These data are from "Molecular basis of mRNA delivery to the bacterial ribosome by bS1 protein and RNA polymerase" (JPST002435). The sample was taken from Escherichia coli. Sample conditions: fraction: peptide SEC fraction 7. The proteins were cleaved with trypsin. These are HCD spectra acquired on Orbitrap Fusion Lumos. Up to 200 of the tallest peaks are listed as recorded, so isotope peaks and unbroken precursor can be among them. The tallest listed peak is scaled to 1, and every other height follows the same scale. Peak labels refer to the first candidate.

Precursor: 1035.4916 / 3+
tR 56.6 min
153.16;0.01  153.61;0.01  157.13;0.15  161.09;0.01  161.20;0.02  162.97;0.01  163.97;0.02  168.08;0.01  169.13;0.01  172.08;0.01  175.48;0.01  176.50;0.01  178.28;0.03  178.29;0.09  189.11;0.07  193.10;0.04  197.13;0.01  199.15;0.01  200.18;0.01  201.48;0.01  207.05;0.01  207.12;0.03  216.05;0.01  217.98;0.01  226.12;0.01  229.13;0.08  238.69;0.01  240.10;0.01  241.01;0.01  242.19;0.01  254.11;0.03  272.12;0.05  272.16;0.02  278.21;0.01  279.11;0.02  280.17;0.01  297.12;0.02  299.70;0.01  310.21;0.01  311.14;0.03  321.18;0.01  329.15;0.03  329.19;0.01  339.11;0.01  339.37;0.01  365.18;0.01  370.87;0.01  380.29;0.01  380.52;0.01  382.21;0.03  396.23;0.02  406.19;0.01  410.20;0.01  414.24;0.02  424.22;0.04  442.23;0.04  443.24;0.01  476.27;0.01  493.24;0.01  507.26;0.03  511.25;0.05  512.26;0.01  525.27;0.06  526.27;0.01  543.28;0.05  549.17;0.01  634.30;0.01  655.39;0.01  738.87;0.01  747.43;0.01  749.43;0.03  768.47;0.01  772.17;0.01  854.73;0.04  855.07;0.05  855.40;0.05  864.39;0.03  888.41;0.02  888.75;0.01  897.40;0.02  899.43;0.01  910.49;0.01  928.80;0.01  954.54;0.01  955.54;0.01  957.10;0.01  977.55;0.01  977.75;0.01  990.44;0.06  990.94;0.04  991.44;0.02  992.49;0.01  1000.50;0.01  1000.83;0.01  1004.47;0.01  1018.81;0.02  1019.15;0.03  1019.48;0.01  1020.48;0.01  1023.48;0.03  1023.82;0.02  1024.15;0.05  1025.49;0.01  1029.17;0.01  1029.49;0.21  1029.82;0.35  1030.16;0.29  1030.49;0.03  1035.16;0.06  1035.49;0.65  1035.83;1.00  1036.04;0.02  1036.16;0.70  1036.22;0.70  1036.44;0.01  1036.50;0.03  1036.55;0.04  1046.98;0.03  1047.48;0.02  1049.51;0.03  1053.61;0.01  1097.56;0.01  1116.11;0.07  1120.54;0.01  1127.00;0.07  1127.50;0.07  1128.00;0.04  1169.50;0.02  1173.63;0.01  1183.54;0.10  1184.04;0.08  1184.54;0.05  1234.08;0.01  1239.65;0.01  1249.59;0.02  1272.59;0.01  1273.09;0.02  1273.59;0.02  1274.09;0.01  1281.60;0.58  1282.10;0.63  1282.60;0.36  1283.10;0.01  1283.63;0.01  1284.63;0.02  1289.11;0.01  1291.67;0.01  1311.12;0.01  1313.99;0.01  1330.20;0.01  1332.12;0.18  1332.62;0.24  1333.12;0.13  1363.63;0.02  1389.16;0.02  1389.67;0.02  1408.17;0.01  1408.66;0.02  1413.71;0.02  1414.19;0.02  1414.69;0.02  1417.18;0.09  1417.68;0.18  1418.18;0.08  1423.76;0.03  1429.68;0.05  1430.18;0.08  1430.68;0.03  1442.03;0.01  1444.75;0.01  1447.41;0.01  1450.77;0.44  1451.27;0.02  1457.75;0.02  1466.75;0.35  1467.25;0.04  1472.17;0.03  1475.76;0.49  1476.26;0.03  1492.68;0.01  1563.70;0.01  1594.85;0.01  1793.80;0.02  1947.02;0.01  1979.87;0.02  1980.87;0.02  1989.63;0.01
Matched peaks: 406.19 y3 +C(+57.02)AR; 634.30 y5 +EV; 864.39 y7 +TE; 992.49 y8 +K; 1049.51 y9 +G; 1120.54 y10 +A; 1249.59 y11 +E; 1363.63 y12 +N; 1492.68 y13 +E; 1563.70 y14 +A; 1793.80 y16 +TE; 897.40 y16 2+; 1979.87 y18 +GE; 990.44 y18 2+; 1046.98 y19 2+ +I; 1127.00 y20 2+ +C(+57.02); 1183.54 y21 2+ +L; 1281.60 y23 2+ +PV; 1332.12 y24 2+ +T; 1417.18 y26 2+ +GL; 272.12 b2 +E(+14.02)Q; 329.15 b3 +G; 442.23 b4 +L; 543.28 b5 +T; 229.13 y2-NH3; 1272.59 y23-H2O 2+; 1273.09 y23-NH3 2+; 1408.17 y26-H2O 2+; 254.11 b2-H2O; 311.14 b3-H2O; 424.22 b4-H2O; 525.27 b5-H2O; 414.24 a4; 1029.49 p-H2O 3+; 1035.49 p 3+; 169.13 int. PV-CO; 197.13 int. PV; 272.16 int. GLT; 310.21 int. PVL; 443.24 b4 isotope; 526.27 b5-H2O isotope; 990.94 y18 2+ isotope; 991.44 y18 2+ 2nd isotope; 1029.82 p-H2O 3+ isotope; 1030.16 p-H2O 3+ 2nd isotope; 1030.49 p-H2O 3+ 3rd isotope; 1035.83 p 3+ isotope; 1036.16 p 3+ 2nd isotope; 1036.50 p 3+ 3rd isotope; 1047.48 y19 2+ isotope; 1127.50 y20 2+ isotope; 1128.00 y20 2+ 2nd isotope; 1184.04 y21 2+ isotope; 1184.54 y21 2+ 2nd isotope; 1273.59 y23-NH3 2+ isotope; 1274.09 y23-NH3 2+ 2nd isotope; 1282.10 y23 2+ isotope; 1282.60 y23 2+ 2nd isotope; 1283.10 y23 2+ 3rd isotope; 1332.62 y24 2+ isotope; 1333.12 y24 2+ 2nd isotope; 1408.66 y26-H2O 2+ isotope; 1417.68 y26 2+ isotope; 1418.18 y26 2+ 2nd isotope; 1980.87 y18 isotope
Best match: E(+14.02)QGLTPVLC(+57.02)IGETEAENEAGKTEEVC(+57.02)AR
Estimated confidence: probable
PTMs: methylation on E1, carbamidomethylation on C9 and carbamidomethylation on C26 | Chemical formula: C127H210N36O50S2 | Theoretical neutral mass: 3103.4438 Da | Error: +3.0 ppm | Cleavages seen: 19 of 27 | Protein's organism: Escherichia coli | Precursor neutral mass: 3103.453 Da | Order not shown by the fragments: E1-Q2, P6-V7, G11-E12, T13-E14, T22-E23, E24-V25, C26-R28